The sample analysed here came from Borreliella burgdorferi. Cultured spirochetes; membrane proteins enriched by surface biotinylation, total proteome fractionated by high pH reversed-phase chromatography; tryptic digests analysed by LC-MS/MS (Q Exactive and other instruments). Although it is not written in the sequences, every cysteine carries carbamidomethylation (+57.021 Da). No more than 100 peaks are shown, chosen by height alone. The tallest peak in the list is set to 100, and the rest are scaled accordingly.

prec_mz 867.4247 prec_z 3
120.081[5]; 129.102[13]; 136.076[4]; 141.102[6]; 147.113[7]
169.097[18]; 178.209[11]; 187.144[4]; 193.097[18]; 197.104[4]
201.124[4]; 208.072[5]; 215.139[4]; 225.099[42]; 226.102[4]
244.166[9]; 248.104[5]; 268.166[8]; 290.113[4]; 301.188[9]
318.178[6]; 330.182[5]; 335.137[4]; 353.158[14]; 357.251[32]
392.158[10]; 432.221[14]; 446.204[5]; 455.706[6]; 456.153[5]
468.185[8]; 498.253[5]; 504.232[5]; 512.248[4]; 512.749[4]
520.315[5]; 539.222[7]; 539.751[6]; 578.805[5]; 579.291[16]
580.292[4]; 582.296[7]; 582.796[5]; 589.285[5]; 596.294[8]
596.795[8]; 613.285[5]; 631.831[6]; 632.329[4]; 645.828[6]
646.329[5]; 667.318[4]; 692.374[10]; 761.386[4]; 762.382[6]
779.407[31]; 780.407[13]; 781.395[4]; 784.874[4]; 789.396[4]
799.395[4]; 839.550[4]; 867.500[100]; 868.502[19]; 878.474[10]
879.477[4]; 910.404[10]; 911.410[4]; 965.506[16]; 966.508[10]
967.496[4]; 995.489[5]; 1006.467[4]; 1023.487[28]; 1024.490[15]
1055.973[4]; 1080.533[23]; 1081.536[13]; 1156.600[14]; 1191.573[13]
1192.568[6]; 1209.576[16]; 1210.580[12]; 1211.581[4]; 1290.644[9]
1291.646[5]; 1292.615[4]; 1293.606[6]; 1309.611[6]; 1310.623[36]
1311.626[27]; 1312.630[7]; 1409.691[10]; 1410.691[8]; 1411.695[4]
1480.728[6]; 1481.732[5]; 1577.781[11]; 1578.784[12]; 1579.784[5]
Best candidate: SHQN[Deamidated]AKQDLPAVTEDSVSLFNGNK [99%]
Mods: deamidation on N4 | Explained intensity: 65% | Cleavages seen: 20 of 23 | Observed mass: 2599.252 Da | Order not fixed by the main ion series: S1-H2, Q7-D8, G22-N23
Annotated peaks:
imm. F	120.081
y1-H2O	129.102
PA-CO internal	141.102
y1	147.113
PA internal	169.097
a2	197.104
VT internal	201.124
b2	225.099
b2 13C	226.102
PAV internal	268.166
y3	318.178
b3	353.158
y4	432.221
b8^2	455.706
b4	468.185
PAVTE internal	498.253
b9^2	512.248
b9^2 13C	512.749
b5	539.222
y5	579.291
y5 13C	580.292
b11^2	596.294
b11^2 13C	596.795
PAVTED internal	613.285
b12^2	645.828
b12^2 13C	646.329
b6	667.318
y6	692.374
y7-NH3	762.382
y7	779.407
y7 13C	780.407
y15^2	789.396
y8	878.474
y8 13C	879.477
b8	910.404
b8 13C	911.410
y9	965.506
y9 13C	966.508
y9 13C2	967.496
a9	995.489
b9-NH3	1006.467
b9	1023.487
b9 13C	1024.490
y10	1080.533
y10 13C	1081.536
b11	1191.573
b11 13C	1192.568
y11	1209.576
y11 13C	1210.580
y11 13C2	1211.581
b12	1290.644
b12 13C	1291.646
y12-H2O	1292.615
y12-NH3	1293.606
y12	1310.623
y12 13C	1311.626
y12 13C2	1312.630
y13	1409.691
y13 13C	1410.691
y13 13C2	1411.695
y14	1480.728
y14 13C	1481.732
y15	1577.781
y15 13C	1578.784
y15 13C2	1579.784